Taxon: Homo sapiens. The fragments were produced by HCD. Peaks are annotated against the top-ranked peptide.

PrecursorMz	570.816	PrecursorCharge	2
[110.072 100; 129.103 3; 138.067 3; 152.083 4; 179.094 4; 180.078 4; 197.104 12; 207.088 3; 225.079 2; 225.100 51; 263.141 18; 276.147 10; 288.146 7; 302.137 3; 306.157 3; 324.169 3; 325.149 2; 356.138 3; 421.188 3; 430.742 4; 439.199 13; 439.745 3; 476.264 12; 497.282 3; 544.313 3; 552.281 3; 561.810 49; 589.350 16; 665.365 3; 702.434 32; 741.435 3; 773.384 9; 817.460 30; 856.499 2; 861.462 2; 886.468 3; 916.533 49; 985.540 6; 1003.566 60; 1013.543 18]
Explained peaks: y2 = 263.14, y4 = 476.26, y5 = 589.35, y6 = 702.43, y7 = 817.46, y8 = 916.53, y9 = 1003.57, b2 = 225.10, b3 = 324.17, b4 = 439.20, b5 = 552.28, b6 = 665.37, b8^2 = 439.75, b2-18 = 207.09, b3-18 = 306.16, b4-18 = 421.19, b8-17 = 861.46, b8-18^2 = 430.74, a2 = 197.10, precursor-18^2 = 561.81, int(SVD) = 302.14, immonium H = 110.07
Candidate: HSVDLIGRPF
P(correct): 99%
Next best: none
Calculated mass: 1139.6087 Da; Species: Homo sapiens; Measured neutral mass: 1139.617 Da; Residues whose order the peaks leave open: G7-R8, P9-F10